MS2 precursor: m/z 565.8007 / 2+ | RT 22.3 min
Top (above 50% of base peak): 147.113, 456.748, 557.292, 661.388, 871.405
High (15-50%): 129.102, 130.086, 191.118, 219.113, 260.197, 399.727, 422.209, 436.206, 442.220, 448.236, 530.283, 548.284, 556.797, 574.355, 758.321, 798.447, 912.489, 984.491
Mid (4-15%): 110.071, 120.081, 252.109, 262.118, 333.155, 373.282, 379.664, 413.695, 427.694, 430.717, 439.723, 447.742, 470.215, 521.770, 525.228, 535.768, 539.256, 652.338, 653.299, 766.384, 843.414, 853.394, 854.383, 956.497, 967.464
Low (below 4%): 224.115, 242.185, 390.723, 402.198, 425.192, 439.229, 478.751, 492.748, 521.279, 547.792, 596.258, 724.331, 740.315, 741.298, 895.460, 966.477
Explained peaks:
y1 +K 147.113
y2 +I 260.197
y3 +L 373.282
y5 +SN 574.355
y6 +S 661.388
y7 +H 798.447
y7(2+) 399.727
y8 +N 912.489
y8(2+) 456.748
y9(2+) +F 530.283
b2 +AF 219.113
b3 +N 333.155
b4 +H 470.215
b7 +SSN 758.321
b7(2+) 379.664
b8 +L 871.405
b8(2+) 436.206
b9 +I 984.491
b9(2+) 492.748
y1-H2O 129.102
y1-NH3 130.086
y2-H2O 242.185
y7-H2O(2+) 390.723
y8-NH3 895.460
y8-H2O(2+) 447.742
y8-NH3(2+) 448.236
y9-H2O(2+) 521.279
y9-NH3(2+) 521.770
b7-H2O 740.315
b7-NH3 741.298
b8-H2O 853.394
b8-NH3 854.383
b8-NH3(2+) 427.694
b9-H2O 966.477
b9-NH3 967.464
a2 191.118
a4 442.220
a8 843.414
a9 956.497
prec-H2O(2+) 556.797
prec-NH3(2+) 557.292
int. NH-CO 224.115
int. NH 252.109
int. FN 262.118
int. SSNL 402.198
imm H 110.071
imm F 120.081
Plausible peptides:
- AFNHSSNLIK [0.99]
Chemical formula: C50H79N15O15
Share of listed intensity explained: 89%
Stretches of unproven order: S6-N7

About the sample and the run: Recorded for this sample: run type: standard. The peptide ions were fragmented by HCD. These are synthetic peptides, not a digest.